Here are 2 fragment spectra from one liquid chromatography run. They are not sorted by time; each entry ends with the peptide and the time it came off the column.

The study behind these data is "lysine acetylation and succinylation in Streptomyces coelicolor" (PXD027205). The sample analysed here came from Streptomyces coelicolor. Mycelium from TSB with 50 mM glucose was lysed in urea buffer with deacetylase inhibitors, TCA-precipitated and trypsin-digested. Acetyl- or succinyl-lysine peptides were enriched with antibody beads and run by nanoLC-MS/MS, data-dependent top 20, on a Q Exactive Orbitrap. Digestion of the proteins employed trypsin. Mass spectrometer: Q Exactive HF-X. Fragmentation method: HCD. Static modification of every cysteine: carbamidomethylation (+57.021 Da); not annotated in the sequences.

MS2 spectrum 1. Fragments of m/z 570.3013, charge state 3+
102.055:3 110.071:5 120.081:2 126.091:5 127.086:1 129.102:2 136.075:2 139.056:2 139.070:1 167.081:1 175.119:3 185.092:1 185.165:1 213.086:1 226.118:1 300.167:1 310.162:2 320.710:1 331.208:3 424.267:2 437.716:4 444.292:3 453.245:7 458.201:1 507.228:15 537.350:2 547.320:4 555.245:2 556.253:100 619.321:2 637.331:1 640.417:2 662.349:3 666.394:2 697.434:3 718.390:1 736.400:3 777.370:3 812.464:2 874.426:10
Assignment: PQGK[Acetyl]PSVVPDDGLTTR 99%
Explained peaks: 126.091 is Imm-K(ac)-NH3 | 175.119 is y1 | 226.118 is b2 | 310.162 is b6-H2O(2+) | 437.716 is y8(2+) | 453.245 is b4 | 547.320 is y5 | 619.321 is b6-H2O | 637.331 is b6 | 662.349 is y6 | 718.390 is b7-H2O | 736.400 is b7 | 777.370 is y7 | 874.426 is y8
Retention time: 19.0 min

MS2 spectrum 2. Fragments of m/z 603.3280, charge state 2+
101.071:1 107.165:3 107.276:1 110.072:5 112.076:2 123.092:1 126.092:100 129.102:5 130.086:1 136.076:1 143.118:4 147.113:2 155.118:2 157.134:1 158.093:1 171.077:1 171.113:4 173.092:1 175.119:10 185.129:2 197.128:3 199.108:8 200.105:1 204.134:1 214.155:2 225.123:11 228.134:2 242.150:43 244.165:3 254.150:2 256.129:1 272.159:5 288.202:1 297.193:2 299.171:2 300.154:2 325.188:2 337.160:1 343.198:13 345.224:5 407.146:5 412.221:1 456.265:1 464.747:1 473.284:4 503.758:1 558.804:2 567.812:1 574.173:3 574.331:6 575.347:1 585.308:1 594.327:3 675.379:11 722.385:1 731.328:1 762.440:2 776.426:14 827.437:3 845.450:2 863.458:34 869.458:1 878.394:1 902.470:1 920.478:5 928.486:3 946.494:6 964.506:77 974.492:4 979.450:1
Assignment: AK[Acetyl]TSTTTQGLR 99%
Explained peaks: 101.071 is Imm-Q | 126.092 is Imm-K(ac)-NH3 | 143.118 is Imm-K(ac) | 158.093 is y1-NH3 | 171.113 is internal GL | 175.119 is y1 | 214.155 is a2 | 225.123 is b2-NH3 | 242.150 is b2 | 244.165 is internal K[Acetyl]T-CO | 254.150 is internal K[Acetyl]T-H2O | 272.159 is internal K[Acetyl]T | 288.202 is y2 | 299.171 is internal QGL | 325.188 is b3-H2O | 343.198 is b3 | 345.224 is y3 | 412.221 is b4-H2O | 473.284 is y4 | 558.804 is y10-H2O(2+) | 567.812 is y10(2+) | 574.331 is y5 | 594.327 is parent-H2O(2+) | 675.379 is y6 | 776.426 is y7 | 845.450 is y8-H2O | 863.458 is y8 | 946.494 is y9-H2O | 964.506 is y9
Retention time: 5.2 min